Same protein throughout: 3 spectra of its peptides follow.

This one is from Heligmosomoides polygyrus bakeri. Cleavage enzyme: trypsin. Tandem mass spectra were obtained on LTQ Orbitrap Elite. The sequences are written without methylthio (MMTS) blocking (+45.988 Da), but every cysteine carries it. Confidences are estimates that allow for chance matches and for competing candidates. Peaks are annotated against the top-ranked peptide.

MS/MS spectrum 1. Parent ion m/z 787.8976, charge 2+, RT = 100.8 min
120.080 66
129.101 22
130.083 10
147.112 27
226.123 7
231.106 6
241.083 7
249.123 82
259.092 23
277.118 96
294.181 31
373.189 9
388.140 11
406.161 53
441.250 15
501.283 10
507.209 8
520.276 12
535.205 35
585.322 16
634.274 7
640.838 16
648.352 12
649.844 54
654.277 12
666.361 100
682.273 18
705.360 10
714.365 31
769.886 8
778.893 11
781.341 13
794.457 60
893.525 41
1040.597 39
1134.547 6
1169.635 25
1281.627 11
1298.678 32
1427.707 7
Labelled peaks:
- 147.112: y1
- 294.181: y2
- 441.250: y3
- 666.361: y5
- 794.457: y6
- 893.525: y7
- 1040.597: y8
- 1169.635: y9
- 585.322: y9(2+)
- 1298.678: y10
- 649.844: y10(2+)
- 714.365: y11(2+)
- 277.118: b2
- 406.161: b3
- 535.205: b4
- 682.273: b5
- 781.341: b6
- 1134.547: b9
- 1281.627: b10
- 129.101: y1-H2O
- 640.838: y10-H2O(2+)
- 705.360: y11-H2O(2+)
- 249.123: a2
- 507.209: a4
- 654.277: a5
- 778.893: precursor-H2O(2+)
- 241.083: int(EE-H2O)
- 259.092: int(EE)
- 373.189: int(PQF)
- 501.283: int(KPQF)
- 120.080: immonium F
Potential peptides:
1) FEEEFVKPQFFK (confident, 99%)

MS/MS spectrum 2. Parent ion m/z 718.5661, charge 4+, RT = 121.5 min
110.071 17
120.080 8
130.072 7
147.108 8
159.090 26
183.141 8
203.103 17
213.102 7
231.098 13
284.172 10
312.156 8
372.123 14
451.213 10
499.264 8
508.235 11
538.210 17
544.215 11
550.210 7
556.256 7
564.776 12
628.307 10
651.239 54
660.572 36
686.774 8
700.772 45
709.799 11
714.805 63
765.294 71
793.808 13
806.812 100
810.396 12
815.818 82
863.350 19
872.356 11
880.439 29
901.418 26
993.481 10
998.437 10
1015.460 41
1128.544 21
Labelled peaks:
- 284.172: y2
- 499.264: y4
- 628.307: y5
- 901.418: y7
- 451.213: y7(2+)
- 1015.460: y8
- 508.235: y8(2+)
- 1128.544: y9
- 564.776: y9(2+)
- 372.123: b6(2+)
- 550.210: b9(2+)
- 651.239: b11(2+)
- 700.772: b12(2+)
- 765.294: b13(2+)
- 815.818: b14(2+)
- 544.215: b14(3+)
- 872.356: b15(2+)
- 998.437: y8-NH3
- 806.812: b14-H2O(2+)
- 203.103: int(ET-CO)
- 231.098: int(ET)
- 110.071: immonium H
- 120.080: immonium F
- 159.090: immonium W
Potential peptides:
1) HCDGFHVQESDVETILNWSESQHK (confident, 99%)

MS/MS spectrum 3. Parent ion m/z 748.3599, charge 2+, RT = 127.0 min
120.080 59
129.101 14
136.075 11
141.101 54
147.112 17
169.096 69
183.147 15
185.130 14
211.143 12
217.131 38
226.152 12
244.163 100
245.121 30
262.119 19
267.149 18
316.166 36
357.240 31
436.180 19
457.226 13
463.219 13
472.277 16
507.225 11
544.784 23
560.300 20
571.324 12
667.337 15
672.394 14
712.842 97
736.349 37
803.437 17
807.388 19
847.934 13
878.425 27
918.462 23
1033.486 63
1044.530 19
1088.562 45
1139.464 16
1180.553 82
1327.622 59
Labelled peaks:
- 147.112: y1
- 244.163: y2
- 472.277: y4
- 672.394: y6
- 803.437: y7
- 918.462: y8
- 1033.486: y9
- 1180.553: y10
- 1327.622: y11
- 712.842: y12(2+)
- 169.096: b2
- 316.166: b3
- 1139.464: b10
- 129.101: y1-H2O
- 141.101: a2
- 183.147: int(LP-CO)
- 211.143: int(LP)
- 507.225: int(PFFD)
- 120.080: immonium F
Potential peptides:
1) APFFDDMTVDLPK (confident, 99%)

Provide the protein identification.
Cytoplasmic aconitate hydratase (HPBE_LOCUS6365, A0A3P8ATS3).

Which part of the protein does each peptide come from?
HCDGFHVQESDVETILNWSESQHK (47-70), FEEEFVKPQFFK (597-608), APFFDDMTVDLPK (644-656).

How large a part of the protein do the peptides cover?
6% of the sequence (49 out of 887 residues).